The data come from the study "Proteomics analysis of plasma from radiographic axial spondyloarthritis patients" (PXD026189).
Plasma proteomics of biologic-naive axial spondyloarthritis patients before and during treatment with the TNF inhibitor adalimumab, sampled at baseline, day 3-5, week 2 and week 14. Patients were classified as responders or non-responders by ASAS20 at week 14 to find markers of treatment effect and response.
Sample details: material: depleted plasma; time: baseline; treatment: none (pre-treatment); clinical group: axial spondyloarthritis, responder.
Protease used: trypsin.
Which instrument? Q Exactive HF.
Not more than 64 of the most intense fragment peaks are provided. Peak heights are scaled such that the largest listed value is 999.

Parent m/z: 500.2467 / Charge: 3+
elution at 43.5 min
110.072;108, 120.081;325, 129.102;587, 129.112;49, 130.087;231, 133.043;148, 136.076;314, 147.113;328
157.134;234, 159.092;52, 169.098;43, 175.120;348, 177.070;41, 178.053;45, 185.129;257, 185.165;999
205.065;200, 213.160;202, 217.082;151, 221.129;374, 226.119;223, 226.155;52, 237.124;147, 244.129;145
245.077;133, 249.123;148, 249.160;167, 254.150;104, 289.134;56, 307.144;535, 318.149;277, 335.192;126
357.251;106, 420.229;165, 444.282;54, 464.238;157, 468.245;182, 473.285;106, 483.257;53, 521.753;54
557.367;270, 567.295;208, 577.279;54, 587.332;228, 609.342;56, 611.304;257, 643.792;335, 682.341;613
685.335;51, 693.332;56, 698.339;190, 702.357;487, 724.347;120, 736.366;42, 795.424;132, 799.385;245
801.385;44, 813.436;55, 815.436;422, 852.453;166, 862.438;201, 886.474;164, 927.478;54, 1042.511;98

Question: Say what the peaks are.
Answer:
| m/z | ion |
|---|---|
| 147.11 | y1 |
| 307.14 | y2 |
| 420.23 | y3 |
| 567.30 | y4 |
| 698.34 | y5 |
| 799.39 | y6 |
| 927.48 | y7 |
| 464.24 | y7++ |
| 1042.51 | y8 |
| 521.75 | y8++ |
| 643.79 | y10++ |
| 693.33 | y11++ |
| 213.16 | b2 |
| 129.10 | y1-H2O |
| 130.09 | y1-NH3 |
| 289.13 | y2-H2O |
| 577.28 | y9-H2O++ |
| 682.34 | b6-H2O |
| 185.17 | a2 |
| 120.08 | imm. F |
| 133.04 | imm. C(cam) |

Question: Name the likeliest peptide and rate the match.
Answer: LVDQ(+0.98)DKTMFIC(+57.02)K
Match probability: 0.95

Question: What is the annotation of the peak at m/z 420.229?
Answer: Ion y3 is the peak at m/z 420.229: the last 3 residues (ICK), charge 1+.

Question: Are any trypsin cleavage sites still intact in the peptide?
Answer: Yes; the enzyme missed 1, after K6.

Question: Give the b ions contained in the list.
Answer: b2.